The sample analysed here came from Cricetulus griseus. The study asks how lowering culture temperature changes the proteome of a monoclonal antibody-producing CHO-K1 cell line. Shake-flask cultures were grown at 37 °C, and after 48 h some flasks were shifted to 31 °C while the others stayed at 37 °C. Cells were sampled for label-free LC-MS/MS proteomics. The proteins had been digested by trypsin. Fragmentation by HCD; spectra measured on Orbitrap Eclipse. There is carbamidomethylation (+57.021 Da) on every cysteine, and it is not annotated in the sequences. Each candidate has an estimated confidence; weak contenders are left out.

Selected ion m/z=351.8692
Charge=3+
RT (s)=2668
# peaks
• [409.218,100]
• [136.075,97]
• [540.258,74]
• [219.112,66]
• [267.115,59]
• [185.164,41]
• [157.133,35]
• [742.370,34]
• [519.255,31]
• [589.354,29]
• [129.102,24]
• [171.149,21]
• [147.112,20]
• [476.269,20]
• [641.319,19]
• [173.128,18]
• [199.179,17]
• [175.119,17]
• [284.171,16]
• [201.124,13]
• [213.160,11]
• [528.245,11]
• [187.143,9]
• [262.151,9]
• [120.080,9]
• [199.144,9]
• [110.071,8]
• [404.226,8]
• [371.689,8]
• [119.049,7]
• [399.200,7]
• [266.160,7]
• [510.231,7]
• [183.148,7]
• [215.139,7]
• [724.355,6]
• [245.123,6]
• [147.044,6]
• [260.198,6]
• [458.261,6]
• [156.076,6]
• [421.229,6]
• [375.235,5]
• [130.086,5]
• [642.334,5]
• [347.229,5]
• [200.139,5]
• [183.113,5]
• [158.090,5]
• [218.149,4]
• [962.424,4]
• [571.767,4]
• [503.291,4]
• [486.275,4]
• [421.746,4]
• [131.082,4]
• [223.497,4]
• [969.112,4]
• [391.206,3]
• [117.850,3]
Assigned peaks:
- a2, 185.164
- y6, 742.370
- y1-H2O, 129.102
- y1, 147.112
- y5, 641.319
- y2, 284.171
- b2, 213.160
- y4, 528.245
- imm(H), 110.071
- y6++, 371.689
- y3, 399.200
- y2-H2O, 266.160
- y4-H2O, 510.231
- y6-H2O, 724.355
- y7++, 421.229
- y1-NH3, 130.086
Rank 1: LVVTLEDHK
Confidence: 99%
Calculated monoisotopic mass: 1052.5866 Da; Precursor error: -0.8 ppm; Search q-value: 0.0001; Species: Cricetulus griseus; Neutral mass: 1052.586 Da